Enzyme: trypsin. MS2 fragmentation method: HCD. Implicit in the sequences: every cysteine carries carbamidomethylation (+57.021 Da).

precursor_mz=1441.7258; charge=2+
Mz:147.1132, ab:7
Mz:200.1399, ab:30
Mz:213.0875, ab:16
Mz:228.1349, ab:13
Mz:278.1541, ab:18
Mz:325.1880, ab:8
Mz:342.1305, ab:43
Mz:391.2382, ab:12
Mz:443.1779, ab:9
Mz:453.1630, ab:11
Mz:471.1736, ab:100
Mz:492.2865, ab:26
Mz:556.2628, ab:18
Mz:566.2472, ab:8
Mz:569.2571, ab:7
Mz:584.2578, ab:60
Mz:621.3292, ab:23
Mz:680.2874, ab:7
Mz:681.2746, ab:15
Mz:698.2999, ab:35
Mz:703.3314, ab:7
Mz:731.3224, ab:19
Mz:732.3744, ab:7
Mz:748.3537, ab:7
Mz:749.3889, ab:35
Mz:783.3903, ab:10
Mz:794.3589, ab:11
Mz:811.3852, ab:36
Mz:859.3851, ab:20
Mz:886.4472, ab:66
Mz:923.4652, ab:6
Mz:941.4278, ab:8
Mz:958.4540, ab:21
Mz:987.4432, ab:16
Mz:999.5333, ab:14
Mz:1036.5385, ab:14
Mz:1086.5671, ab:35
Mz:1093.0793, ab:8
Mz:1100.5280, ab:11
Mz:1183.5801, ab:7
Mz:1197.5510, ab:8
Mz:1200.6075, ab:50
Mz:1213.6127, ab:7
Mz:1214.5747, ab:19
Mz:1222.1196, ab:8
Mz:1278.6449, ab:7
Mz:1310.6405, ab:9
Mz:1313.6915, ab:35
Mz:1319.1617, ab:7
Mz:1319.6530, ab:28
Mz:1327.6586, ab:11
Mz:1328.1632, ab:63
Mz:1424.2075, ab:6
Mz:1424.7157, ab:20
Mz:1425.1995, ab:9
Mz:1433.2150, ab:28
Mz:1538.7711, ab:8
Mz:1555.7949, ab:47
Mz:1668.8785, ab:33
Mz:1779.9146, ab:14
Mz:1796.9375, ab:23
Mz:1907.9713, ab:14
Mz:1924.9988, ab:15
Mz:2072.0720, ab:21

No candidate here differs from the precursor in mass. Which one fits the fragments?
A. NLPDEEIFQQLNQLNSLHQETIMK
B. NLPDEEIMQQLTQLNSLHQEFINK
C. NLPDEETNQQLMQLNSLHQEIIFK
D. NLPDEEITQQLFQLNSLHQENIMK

Which one? A, NLPDEEIFQQLNQLNSLHQETIMK. Count of matched b and y ions: 28 for A, 11 for B, 8 for C and 14 for D.

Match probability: 0.99
Assigned peaks: 147.1132 = y1; 278.1541 = y2; 391.2382 = y3; 492.2865 = y4; 621.3292 = y5; 749.3889 = y6; 886.4472 = y7; 999.5333 = y8; 1086.5671 = y9; 1200.6075 = y10; 1313.6915 = y11; 1555.7949 = y13; 1668.8785 = y14; 1796.9375 = y15; 1924.9988 = y16; 2072.0720 = y17; 1036.5385 = y17++; 1093.0793 = y18++; 1222.1196 = y20++; 1328.1632 = y22++; 228.1349 = b2; 325.1880 = b3; 569.2571 = b5; 698.2999 = b6; 811.3852 = b7; 958.4540 = b8; 1214.5747 = b10; 1327.6586 = b11; 1183.5801 = y10-NH3; 1424.7157 = y12-NH3; 1538.7711 = y13-NH3; 1779.9146 = y15-NH3; 1907.9713 = y16-NH3; 1213.6127 = y20-NH3++; 1319.1617 = y22-H2O++; 1319.6530 = y22-NH3++; 680.2874 = b6-H2O; 681.2746 = b6-NH3; 794.3589 = b7-NH3; 941.4278 = b8-NH3; 1197.5510 = b10-NH3; 1310.6405 = b11-NH3; 200.1399 = a2; 783.3903 = a7; 1433.2150 = precursor-NH3++; 213.0875 = int(PD); 342.1305 = int(PDE); 471.1736 = int(PDEE); 584.2578 = int(PDEEI); 731.3224 = int(PDEEIF)